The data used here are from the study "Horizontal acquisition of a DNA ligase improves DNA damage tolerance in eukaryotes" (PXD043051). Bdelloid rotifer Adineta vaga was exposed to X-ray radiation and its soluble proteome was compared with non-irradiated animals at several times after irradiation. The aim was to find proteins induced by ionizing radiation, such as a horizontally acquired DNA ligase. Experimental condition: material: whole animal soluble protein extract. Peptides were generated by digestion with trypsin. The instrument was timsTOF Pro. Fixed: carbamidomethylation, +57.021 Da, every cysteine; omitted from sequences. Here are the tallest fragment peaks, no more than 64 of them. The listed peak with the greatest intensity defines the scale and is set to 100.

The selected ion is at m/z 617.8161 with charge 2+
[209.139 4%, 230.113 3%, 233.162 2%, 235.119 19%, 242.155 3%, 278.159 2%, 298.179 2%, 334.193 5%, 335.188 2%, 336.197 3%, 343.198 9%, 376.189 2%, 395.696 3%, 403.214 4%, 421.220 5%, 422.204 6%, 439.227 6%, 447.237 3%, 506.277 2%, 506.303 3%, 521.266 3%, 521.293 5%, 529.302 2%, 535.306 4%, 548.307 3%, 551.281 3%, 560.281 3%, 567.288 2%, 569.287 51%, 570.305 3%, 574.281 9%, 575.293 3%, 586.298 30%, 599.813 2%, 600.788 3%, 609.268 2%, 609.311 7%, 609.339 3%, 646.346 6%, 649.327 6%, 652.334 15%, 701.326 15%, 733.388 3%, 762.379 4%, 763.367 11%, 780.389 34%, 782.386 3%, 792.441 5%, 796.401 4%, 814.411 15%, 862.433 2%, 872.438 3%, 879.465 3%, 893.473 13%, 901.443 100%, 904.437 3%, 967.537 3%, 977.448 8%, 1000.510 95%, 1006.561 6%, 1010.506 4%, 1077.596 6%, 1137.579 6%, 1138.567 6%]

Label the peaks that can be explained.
{"y3": 439.227, "y4": 586.298, "y5": 701.326, "y6": 814.411, "y7": 901.443, "y8": 1000.510, "y9": 1137.579, "y9(2+)": 569.287, "b2": 235.119, "b4": 421.220, "b6": 649.327, "b7": 796.401, "y3-NH3": 422.204, "y9-H2O(2+)": 560.281, "internal LDF": 376.189}

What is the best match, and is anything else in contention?
PHVSLDFYTR, 0.99

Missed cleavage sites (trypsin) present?
No.

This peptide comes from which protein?
lactoylglutathione lyase (BJG266_LOCUS39304, A0A816CQG8, Adineta steineri), residues 97 to 106; the same sequence is also encoded elsewhere (other genes: 2).

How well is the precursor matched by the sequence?
m/z (calc) = 617.8144; error = +2.8 ppm.

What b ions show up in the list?
b2, b4, b6 and b7.